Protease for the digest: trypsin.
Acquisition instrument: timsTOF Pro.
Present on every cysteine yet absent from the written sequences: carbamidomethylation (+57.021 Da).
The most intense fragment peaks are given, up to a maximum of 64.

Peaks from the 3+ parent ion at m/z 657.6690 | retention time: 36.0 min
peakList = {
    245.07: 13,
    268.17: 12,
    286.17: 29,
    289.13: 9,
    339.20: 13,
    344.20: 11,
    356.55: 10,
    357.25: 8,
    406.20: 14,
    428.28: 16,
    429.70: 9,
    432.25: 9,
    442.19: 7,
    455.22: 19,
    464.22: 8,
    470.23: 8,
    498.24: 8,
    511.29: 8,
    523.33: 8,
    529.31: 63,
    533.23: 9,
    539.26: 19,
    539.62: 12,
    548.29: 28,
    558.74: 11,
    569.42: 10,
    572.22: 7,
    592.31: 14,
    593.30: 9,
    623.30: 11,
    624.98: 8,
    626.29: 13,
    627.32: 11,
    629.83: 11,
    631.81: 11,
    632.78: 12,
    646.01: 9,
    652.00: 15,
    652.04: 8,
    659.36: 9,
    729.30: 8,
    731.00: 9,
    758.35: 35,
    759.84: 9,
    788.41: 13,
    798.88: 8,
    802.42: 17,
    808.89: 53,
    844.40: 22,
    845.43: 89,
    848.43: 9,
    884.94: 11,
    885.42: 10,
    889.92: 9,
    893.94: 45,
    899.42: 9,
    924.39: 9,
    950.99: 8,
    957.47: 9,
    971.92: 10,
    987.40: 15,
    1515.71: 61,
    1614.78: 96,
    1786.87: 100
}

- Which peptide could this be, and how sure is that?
  - ALTAVSDMSHIGCVPSVAR (99%)

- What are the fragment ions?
  268.17: b3-H2O
286.17: b3
339.20: b4-H2O
432.25: y4
498.24: b10-H2O 2+
511.29: y5-H2O
529.31: y5
548.29: y10 2+
652.00: precursor-NH3 3+
758.35: y14 2+
788.41: y7
798.88: y15-H2O 2+
845.43: y8
884.94: y17-H2O 2+
885.42: y17-NH3 2+
893.94: y17 2+
1515.71: y14
1614.78: y15
1786.87: y17

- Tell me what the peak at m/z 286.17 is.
  You are looking at b3 at m/z 286.17, which corresponds to the first 3 residues (ALT), charge 1+.

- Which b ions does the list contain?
  b3.

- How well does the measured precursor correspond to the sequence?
  The m/z calculates to 657.6644, so the error is +7.0 ppm.

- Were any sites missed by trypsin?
  No site was missed.